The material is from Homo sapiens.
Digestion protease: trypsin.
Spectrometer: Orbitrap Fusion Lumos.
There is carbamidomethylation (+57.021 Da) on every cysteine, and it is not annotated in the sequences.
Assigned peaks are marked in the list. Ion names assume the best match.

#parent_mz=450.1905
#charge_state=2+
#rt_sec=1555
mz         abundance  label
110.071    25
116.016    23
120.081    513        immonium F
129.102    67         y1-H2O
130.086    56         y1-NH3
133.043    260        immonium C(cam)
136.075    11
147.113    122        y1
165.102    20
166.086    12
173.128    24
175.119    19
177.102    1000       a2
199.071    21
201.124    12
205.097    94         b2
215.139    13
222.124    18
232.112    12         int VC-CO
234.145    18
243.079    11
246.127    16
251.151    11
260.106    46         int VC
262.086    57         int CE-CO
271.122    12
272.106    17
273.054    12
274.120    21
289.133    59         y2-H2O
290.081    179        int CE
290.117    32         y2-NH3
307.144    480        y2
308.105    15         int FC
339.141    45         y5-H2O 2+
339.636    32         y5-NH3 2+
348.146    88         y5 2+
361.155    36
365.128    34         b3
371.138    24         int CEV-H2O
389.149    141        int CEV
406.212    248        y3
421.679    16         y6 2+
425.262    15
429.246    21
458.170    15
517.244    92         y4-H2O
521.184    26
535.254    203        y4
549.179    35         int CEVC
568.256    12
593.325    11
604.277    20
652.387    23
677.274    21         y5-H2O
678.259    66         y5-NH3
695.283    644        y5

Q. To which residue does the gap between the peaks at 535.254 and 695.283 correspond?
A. The spacing comes out at 160.029. That corresponds to cysteine (C) with carbamidomethylation, residue mass 160.031.

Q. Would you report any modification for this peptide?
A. No reportable modification.

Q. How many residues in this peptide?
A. The peptide has 7 residues.

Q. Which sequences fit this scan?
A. GFCEVCK
Assignment confidence: very high

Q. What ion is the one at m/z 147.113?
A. The identity of the m/z 147.113 peak is y1: the last residue (K), charge 1+.